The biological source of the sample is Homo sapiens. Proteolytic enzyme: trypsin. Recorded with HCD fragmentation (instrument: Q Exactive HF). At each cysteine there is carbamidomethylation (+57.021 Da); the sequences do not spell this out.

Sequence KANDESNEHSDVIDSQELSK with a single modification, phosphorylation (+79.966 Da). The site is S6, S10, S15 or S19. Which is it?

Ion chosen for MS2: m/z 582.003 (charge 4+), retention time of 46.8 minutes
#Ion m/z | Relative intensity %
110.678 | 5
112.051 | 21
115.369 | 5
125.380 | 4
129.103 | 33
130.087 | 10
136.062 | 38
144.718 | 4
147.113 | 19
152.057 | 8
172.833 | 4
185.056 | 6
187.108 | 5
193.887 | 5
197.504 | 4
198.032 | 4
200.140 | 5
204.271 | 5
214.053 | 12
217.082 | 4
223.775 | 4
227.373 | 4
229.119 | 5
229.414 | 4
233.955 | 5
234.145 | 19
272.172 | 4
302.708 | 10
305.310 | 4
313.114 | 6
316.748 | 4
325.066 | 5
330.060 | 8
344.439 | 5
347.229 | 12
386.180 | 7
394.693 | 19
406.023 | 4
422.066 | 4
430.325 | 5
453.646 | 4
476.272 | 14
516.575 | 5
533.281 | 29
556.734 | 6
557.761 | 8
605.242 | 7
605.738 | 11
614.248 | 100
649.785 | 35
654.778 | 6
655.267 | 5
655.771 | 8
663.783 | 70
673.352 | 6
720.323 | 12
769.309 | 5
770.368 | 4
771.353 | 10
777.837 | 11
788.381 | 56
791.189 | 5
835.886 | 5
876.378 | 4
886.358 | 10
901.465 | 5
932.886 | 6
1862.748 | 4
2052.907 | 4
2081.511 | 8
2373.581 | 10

It is on S15, making the peptide KANDESNEHSDVIDS(ph)QELSK. A modification at S15 accounts for y2+ at 234.145, y3+ at 347.229 and y4+ at 476.272, whereas one at S19 does not. The observation of b11++ at 614.248, b12++ at 663.783 and b13++ at 720.323 is consistent with S15 and inconsistent with S10. Ion(s) b11++ at 614.248, b12++ at 663.783 and b13++ at 720.323: match for S15, no match for S6.

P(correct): 0.99
Ions assigned:
ion	m/z
y1+	147.113
y2+	234.145
y3+	347.229
y4+	476.272
y7+	886.358
b2+	200.140
b10++	556.734
b11++	614.248
b12++	663.783
b13++	720.323
b14++	777.837
y1-H2O+	129.103
y1-NH3+	130.087
y6-H3PO4+	673.352
y7-H3PO4+	788.381
y7-H3PO4++	394.693
y8-H3PO4+	901.465
b11-H2O++	605.242
b11-NH3++	605.738
b12-H2O++	654.778
b12-NH3++	655.267
b16-H3PO4++	876.378
int ES	217.082
int ID	229.119
b12-NH3++ isotope	655.771